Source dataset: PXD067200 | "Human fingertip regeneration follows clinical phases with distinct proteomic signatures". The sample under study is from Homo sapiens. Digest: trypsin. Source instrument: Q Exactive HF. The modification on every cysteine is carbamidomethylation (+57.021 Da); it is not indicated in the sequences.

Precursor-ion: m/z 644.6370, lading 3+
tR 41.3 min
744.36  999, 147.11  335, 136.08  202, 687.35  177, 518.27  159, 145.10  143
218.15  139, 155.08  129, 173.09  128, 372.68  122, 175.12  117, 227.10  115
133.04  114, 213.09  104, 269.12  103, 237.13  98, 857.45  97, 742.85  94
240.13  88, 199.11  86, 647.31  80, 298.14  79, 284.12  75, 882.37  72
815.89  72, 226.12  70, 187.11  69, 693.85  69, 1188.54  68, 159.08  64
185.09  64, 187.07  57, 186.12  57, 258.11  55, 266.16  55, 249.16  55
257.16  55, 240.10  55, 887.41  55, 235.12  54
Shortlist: no reliable match